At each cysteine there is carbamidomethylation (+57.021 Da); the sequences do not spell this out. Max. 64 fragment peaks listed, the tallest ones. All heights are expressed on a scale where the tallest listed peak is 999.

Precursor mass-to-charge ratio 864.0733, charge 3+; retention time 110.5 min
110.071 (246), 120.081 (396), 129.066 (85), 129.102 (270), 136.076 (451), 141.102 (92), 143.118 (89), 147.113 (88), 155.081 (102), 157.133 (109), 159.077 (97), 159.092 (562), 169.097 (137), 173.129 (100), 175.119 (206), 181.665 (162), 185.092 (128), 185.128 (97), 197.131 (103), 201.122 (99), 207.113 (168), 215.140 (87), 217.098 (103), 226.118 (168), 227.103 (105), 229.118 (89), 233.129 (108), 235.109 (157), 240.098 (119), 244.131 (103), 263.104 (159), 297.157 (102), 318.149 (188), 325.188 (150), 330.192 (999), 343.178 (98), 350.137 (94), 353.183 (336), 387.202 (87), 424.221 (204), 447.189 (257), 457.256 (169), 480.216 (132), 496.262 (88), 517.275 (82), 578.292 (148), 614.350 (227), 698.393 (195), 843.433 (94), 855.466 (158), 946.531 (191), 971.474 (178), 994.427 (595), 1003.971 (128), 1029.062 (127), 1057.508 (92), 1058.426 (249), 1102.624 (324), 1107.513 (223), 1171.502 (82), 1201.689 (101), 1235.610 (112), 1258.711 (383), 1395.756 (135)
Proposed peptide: VGWAGNPSFDLFKLPEEHDEM[+15.9949]R (confidence 60%)
Precursor neutral mass: 2589.198 Da
Annotation:
| m/z | ion |
|---|---|
| 110.07 | immonium H |
| 120.08 | immonium F |
| 129.10 | a2 |
| 159.09 | immonium W |
| 175.12 | y1 |
| 217.10 | y3-H2O 2+ |
| 343.18 | b3 |
| 994.43 | y8-CH4SO |
| 1058.43 | y8 |
| 1107.51 | y9-CH4SO |
| 1171.50 | y9 |
| 1235.61 | y10-CH4SO |
Apparently also in the isolation window: FDSDAYAISGGLHGVGVSVVNALSTR (3+, m/z 864.78): b2 263.10, b3 350.14, y9 946.53, y11 1102.62, y12 1201.69, y13 1258.71

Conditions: The sample derives from Mycobacterium tuberculosis H37Rv. Digestion: trypsin. The mass spectrometer used for acquisition was Orbitrap Eclipse.